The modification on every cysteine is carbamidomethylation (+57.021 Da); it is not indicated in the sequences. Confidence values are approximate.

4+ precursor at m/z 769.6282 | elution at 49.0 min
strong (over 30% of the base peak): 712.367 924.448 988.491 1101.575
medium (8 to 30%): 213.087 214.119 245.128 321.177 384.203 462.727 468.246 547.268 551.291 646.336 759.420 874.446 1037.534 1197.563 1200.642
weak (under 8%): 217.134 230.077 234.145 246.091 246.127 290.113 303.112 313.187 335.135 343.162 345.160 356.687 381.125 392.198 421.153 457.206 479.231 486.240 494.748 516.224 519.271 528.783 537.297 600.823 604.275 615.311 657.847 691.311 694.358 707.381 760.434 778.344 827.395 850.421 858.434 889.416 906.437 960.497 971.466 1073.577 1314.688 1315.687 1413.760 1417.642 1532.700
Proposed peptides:
1. VFHYVLDNLVNVMNGYCLPDPFFSSK - confident, 99%
Modified residues: only the fixed ones | Error: +5.4 ppm | Intensity explained: 93% | Cleavages seen: 21 of 25
Peak identities: 213.087 -> internal-PD, 214.119 -> internal-VN, 217.134 -> internal-PF-CO, 230.077 -> internal-DN, 234.145 -> y(2), 245.128 -> internal-PF, 246.091 -> internal-MN, 303.112 -> internal-MNG, 313.187 -> internal-VNV, 321.177 -> y(3), 335.135 -> internal-NGY, 343.162 -> internal-LDN, 345.160 -> internal-NVM, 356.687 -> y(6)^2, 381.125 -> internal-GYC, 384.203 -> b(3), 392.198 -> internal-PFF, 457.206 -> internal-PDPF, 462.727 -> y(8)^2, 468.246 -> y(4), 479.231 -> internal-PFFS, 486.240 -> b(8)-NH3^2, 494.748 -> b(8)^2, 519.271 -> y(9)^2, 547.268 -> b(4), 551.291 -> b(9)^2, 600.823 -> b(10)^2, 604.275 -> internal-PDPFF, 615.311 -> y(5), 646.336 -> b(5), 657.847 -> b(11)^2, 691.311 -> internal-PDPFFS, 694.358 -> y(6)-H2O, 707.381 -> b(12)^2, 712.367 -> y(6), 759.420 -> b(6), 827.395 -> y(7), 858.434 -> b(15)^2, 874.446 -> b(7), 906.437 -> y(8)-H2O, 924.448 -> y(8), 960.497 -> a(8), 971.466 -> b(8)-NH3, 988.491 -> b(8), 1037.534 -> y(9), 1073.577 -> a(9), 1101.575 -> b(9), 1197.563 -> y(10), 1200.642 -> b(10), 1314.688 -> b(11), 1315.687 -> b(11)+i, 1413.760 -> b(12), 1417.642 -> y(12)

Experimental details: Source organism: Homo sapiens. Experimental condition: strain: HepG2; material: cells; genotype: overexpression of Flag/SBP-tagged PHF2; extract: streptavidin affinity pull-down; treatment: bait: Flag/SBP-PHF2. Proteins were subjected to digestion with trypsin. Acquisition: HCD on Q Exactive.